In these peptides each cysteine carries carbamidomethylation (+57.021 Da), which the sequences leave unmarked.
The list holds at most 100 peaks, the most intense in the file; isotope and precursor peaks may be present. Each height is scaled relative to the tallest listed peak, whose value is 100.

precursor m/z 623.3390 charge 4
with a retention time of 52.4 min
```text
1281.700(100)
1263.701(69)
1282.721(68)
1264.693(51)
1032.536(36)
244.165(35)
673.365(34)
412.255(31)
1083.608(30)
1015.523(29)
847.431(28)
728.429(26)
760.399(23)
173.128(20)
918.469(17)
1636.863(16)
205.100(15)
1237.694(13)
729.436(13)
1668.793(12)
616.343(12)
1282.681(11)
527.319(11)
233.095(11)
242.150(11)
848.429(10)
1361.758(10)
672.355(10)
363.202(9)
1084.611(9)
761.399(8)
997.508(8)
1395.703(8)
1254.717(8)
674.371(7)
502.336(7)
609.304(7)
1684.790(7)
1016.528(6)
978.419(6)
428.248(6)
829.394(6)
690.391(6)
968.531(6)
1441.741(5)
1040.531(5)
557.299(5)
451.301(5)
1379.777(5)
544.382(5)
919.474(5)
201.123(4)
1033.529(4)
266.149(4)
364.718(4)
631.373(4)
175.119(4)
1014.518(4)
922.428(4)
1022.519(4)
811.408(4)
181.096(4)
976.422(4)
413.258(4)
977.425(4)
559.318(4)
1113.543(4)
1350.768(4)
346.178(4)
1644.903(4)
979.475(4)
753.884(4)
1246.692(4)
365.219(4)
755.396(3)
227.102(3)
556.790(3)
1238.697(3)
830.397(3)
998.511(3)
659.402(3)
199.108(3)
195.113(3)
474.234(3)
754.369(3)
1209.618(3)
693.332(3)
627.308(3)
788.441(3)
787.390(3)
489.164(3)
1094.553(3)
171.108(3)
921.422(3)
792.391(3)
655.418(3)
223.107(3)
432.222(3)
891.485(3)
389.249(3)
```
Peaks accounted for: y2+ +PK at 244.165; y4+ +PA at 412.255; y5+ +F at 559.318; y6+ +G at 616.343; y7+ +G at 673.365; y8+ +S at 760.399; y9+ +S at 847.431; y10+ +A at 918.469; y11+ +P at 1015.523; y12++ +P at 556.790; y13+ +P at 1209.618; b4+ at 428.248; b5+ +V at 527.319; b6+ +K at 655.418; b10+ at 1083.608; b12+ +PT at 1281.700; y11-H2O+ at 997.508; y12-H2O+ at 1094.553; b12-H2O+ at 1263.701; b13-NH3+ at 1361.758; internal PT-H2O at 181.096; internal PP at 195.113; internal PT at 199.108; internal PPA at 266.149; internal FPT at 346.178; internal PPPA at 363.202; internal PPSFPT at 627.308; y4+ iso1 at 413.258; y7+ iso1 at 674.371; y8+ iso1 at 761.399; y9+ iso1 at 848.429; y10+ iso1 at 919.474; y11-H2O+ iso1 at 998.511; y11+ iso1 at 1016.528; b10+ iso1 at 1084.611
Possible identities:
1) KIGEVKPPSFPTPPPASSGGFPAPK (99%)
Molecular formula: C117H180N28O32; Calculated monoisotopic mass: 2489.3318 Da; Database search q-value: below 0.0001; Protein match: RNA polymerase II-associated protein RBA50 (SMACR_05930, A0A8S8ZDW6); Protein positions: 85-109; Species: Sordaria macrospora; Measured neutral mass: 2489.327 Da
Further peaks fit a co-eluting peptide: SLFEHTGGM(+15.99)YPELITR [z=3] - y1+ at 175.119; b2+ at 201.123; y3+ at 389.249; y4+ at 502.336; y5+ at 631.373; y6+ at 728.429; b9+ at 976.422

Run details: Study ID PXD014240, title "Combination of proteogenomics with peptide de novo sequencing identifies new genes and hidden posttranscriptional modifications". The material is from Sordaria macrospora. Protein digestion was performed with trypsin.